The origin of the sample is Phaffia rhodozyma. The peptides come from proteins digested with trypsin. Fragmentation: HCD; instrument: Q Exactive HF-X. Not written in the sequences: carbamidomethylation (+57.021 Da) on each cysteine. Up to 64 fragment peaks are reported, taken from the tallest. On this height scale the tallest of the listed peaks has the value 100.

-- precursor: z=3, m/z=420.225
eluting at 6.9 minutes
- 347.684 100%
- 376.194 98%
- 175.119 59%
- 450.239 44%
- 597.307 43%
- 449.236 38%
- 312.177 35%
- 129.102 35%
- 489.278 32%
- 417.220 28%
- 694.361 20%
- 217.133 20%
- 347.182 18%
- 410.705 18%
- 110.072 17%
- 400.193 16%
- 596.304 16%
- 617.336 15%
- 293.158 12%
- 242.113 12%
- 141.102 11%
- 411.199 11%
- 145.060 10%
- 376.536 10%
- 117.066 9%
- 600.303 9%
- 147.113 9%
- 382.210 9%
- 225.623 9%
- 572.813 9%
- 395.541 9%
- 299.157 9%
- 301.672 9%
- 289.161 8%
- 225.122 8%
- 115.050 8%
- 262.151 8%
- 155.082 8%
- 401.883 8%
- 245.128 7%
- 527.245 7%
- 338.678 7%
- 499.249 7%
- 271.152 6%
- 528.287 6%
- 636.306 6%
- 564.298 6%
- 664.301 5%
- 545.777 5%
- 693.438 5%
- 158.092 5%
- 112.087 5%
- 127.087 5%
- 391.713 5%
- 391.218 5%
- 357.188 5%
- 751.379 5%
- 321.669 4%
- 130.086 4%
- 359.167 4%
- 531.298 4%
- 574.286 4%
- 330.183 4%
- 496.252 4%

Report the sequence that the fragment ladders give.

Converting the precursor at m/z 420.225 (3+) to neutral mass gives 1257.653 Da.

y ladder from the C-terminus, baseline water + proton = 19.018:
y1 175.119: +156.101 = R
y2 262.151: +87.032 = S
y3 376.194: +114.043 = N
y4 489.278: +113.084 = L/I
y5 617.336: +128.058 = Q
Gap from the last y ion to MH+: 641.32 = an open gap

Starting from a proton (1.007), the b series reads from the N-terminus:
b2 271.152: +270.145 = possibly N + R
b3 400.193: +129.041 = E

Between the cleavages of b 400.193 and y 617.336, by the precursor mass: 242.14 = possibly E + L/I, or K + N

Partial sequence: [270.145]E[242.14]QLNSR. L stands for leucine or isoleucine, which have the same mass.

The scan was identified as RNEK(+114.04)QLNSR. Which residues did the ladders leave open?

- RN: calculated 270.144, observed 270.145
- K(+114.04): calculated 242.138, observed 242.14
The whole peptide comes to 1257.654 Da, against 1257.653 measured.

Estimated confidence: 0.99
What each peak is:
112.087  immonium R-NH3
158.092  y1-NH3
175.119  y1
245.128  y2-NH3
262.151  y2
271.152  b2
321.669  b4++
359.167  y3-NH3
376.194  y3
400.193  b3
489.278  y4
617.336  y5